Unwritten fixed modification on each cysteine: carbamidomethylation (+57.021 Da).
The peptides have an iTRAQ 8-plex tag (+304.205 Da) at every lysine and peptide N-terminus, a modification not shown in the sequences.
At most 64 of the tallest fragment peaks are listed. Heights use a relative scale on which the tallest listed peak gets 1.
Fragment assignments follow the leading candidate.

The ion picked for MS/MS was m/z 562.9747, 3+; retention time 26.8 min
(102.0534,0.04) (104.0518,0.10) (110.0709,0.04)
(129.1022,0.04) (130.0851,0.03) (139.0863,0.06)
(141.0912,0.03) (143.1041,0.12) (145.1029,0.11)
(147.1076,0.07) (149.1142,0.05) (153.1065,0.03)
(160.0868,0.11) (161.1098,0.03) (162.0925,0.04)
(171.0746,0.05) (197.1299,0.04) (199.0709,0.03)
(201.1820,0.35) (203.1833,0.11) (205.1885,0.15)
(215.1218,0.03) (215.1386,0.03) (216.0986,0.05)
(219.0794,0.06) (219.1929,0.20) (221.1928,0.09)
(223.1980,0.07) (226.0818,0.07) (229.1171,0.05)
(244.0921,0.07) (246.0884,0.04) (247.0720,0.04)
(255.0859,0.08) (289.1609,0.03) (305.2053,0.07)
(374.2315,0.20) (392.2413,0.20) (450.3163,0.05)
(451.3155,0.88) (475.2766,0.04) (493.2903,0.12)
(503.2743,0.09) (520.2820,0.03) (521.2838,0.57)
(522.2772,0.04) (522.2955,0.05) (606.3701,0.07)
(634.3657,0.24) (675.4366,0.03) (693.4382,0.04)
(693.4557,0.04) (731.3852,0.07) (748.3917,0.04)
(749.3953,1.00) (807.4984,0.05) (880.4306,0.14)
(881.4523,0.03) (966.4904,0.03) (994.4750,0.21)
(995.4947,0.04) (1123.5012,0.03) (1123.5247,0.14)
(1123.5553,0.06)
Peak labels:
451.3155 y1 +K
693.4382 y3 +EI
392.2413 b1 +S
521.2838 b2 +E
634.3657 b3 +I
749.3953 b4 +D
880.4306 b5 +M
994.4750 b6 +N
1123.5247 b7 +E
675.4366 y3-H2O
503.2743 b2-H2O
731.3852 b4-H2O
493.2903 a2
606.3701 a3
216.0986 int(NE-CO)
219.0794 int(DM-CO)
226.0818 int(NE-H2O)
229.1171 int(ID)
244.0921 int(NE)
246.0884 int(MN)
247.0720 int(DM)
102.0534 immonium E
104.0518 immonium M
Proposed peptides:
- SEIDMNEIK (secure)
PTMs: only the fixed ones; Molecular formula: C58[13C]14H123N17[15N]2O24S; Error: -5.7 ppm; Share of listed intensity explained: 60%; Bonds covered: 8 of 8; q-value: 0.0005; Order taken from the database: none

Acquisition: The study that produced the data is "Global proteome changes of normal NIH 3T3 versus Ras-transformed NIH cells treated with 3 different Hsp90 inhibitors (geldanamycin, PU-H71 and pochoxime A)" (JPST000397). Material from Mus musculus was analysed. Sample details: material: cultured fibroblast cells; time: 24 h treatment; medium: DMEM with 10% fetal bovine serum; mixed in run: normal NIH-3T3 and Ras-transformed NIH-3T3 cells treated with vehicle (DMSO), geldanamycin, PU-H71 or pochoxime A. The proteins underwent trypsin digestion. Spectrometer: TripleTOF 5600.